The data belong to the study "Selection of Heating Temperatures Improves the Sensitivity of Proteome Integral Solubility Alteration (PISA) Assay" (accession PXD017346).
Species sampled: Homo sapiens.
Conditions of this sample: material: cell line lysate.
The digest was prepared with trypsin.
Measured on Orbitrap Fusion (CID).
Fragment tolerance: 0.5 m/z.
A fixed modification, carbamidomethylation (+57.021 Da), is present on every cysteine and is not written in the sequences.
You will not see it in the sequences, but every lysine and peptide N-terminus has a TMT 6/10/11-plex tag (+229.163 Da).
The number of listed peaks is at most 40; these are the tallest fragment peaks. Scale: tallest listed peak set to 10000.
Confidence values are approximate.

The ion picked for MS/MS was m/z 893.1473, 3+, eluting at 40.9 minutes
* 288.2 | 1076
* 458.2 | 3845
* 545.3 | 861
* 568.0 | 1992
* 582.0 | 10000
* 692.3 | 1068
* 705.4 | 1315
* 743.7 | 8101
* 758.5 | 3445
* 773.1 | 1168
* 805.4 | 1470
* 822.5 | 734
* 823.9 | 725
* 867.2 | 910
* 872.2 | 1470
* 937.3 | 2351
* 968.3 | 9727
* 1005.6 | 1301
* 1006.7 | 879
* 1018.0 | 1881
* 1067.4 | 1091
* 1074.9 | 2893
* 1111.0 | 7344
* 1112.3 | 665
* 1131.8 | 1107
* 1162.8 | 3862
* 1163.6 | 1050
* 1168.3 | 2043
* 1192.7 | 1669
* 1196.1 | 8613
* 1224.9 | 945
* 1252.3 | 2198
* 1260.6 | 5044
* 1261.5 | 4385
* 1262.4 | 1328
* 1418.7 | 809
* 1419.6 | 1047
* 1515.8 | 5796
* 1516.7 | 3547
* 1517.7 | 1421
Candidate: LDSFIKPPECSSDVNLELR
How sure: 0.99
PTMs: only the fixed ones
Precursor mass error: +0.1 ppm
Explained intensity: 78%
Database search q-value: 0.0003
From protein: Guided entry of tail-anchored proteins factor CAMLG (CAMLG, P49069)
Location: 114-132
Species: Homo sapiens
Order not fixed by the main ion series: P8-E9, S12-D13, L16-E17
Annotated peaks: 582.0 b6^2 | 968.3 b13^2 | 1196.1 b17^2 | 743.7 b9^2 | 1111.0 y17^2 | 1515.8 y13 | 1162.8 b6 | 458.2 b2 | 1516.7 y13 M+1 | 758.5 y13^2 | 1074.9 b15^2 | 937.3 y14^2 | 1252.3 b18^2 | 1168.3 y18^2 | 1018.0 b14^2 | 1192.7 y10 | 805.4 b5 | 1067.4 y16^2 | 288.2 y2 | 692.3 b4 | 1163.6 b6 M+1 | 867.2 b11^2 | 545.3 b3 | 1418.7 y12 | 823.9 b10^2